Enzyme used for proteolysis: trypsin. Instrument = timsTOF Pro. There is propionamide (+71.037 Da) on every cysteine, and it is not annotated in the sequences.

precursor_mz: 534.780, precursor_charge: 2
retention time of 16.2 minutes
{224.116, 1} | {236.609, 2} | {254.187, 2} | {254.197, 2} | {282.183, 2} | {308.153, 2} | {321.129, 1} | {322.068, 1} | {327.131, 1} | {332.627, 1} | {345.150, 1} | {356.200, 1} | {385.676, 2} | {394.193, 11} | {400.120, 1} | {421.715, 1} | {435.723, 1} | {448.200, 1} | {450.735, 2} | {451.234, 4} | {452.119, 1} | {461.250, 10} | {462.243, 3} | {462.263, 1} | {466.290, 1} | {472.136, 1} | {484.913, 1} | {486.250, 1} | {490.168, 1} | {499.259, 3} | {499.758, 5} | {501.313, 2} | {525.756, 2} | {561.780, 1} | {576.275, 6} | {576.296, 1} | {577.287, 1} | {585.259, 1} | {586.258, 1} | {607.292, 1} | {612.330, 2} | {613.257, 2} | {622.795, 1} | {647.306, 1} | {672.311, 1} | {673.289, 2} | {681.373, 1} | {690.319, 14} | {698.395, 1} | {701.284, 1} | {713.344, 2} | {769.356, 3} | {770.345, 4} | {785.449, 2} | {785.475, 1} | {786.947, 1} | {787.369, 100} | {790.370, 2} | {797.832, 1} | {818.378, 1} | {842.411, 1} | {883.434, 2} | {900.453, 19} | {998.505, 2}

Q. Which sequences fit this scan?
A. APLPNDSQAR (confident)

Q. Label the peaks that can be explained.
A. 254.19: a3 | 282.18: b3 | 327.13: internal PND | 385.68: y7-17^2 | 394.19: y7^2 | 450.74: y8^2 | 461.25: y4 | 499.26: y9^2 | 576.28: y5 | 613.26: internal PNDSQA | 672.31: y6-18 | 673.29: y6-17 | 690.32: y6 | 769.36: y7-18 | 770.35: y7-17 | 787.37: y7 | 883.43: y8-17 | 900.45: y8

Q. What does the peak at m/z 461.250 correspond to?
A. m/z 461.250 is identified as y4, representing the last 4 residues (SQAR), charge 1+.

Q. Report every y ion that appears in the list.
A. y4, y5, y6, y7, y8 and y9.

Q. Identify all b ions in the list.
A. b3.